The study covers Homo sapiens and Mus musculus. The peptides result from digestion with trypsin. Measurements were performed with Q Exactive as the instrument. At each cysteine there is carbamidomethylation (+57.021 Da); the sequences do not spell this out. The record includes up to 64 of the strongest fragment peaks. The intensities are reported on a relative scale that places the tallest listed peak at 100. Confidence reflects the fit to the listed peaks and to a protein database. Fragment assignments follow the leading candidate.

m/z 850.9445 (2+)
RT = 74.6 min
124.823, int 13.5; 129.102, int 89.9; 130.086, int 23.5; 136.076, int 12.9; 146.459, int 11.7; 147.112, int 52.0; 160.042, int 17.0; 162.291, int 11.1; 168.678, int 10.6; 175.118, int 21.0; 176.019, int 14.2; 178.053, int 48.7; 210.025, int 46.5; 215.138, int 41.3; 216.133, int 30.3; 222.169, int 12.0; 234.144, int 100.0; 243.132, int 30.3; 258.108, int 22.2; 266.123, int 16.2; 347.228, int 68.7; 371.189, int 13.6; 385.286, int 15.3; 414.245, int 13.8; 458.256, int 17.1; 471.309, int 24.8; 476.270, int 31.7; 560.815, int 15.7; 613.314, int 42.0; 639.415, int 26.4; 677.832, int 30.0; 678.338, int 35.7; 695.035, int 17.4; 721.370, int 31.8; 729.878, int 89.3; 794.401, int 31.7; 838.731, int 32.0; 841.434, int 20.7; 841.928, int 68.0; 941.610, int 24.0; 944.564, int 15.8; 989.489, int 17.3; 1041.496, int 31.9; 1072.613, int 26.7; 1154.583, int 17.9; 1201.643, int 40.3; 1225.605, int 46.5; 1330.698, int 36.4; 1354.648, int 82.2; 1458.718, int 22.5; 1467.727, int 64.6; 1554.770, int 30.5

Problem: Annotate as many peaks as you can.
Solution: 147.112 -> y1; 234.144 -> y2; 347.228 -> y3; 476.270 -> y4; 944.564 -> y8; 1072.613 -> y9; 1201.643 -> y10; 1330.698 -> y11; 729.878 -> y12++; 794.401 -> y13++; 243.132 -> b2; 371.189 -> b3; 1041.496 -> b8; 1154.583 -> b9; 1225.605 -> b10; 613.314 -> b10++; 1354.648 -> b11; 677.832 -> b11++; 1467.727 -> b12; 1554.770 -> b13; 129.102 -> y1-H2O; 130.086 -> y1-NH3; 216.133 -> y2-H2O; 458.256 -> y4-H2O; 721.370 -> y12-NH3++; 215.138 -> a2; 841.928 -> parent-H2O++; 258.108 -> EQ internal; 678.338 -> b11++ isotope

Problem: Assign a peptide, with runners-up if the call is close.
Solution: LEQEEQQRLAELSK
Est. probability: 99%
Runners-up: none close

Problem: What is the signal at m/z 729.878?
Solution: mz=729.878; ion=y12++; description=the last 12 residues (QEEQQRLAELSK), charge 2+

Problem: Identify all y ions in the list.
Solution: y1, y2, y3, y4, y8, y9, y10, y11, y12 and y13.

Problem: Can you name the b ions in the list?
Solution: b2, b3, b8, b9, b10, b11, b12 and b13.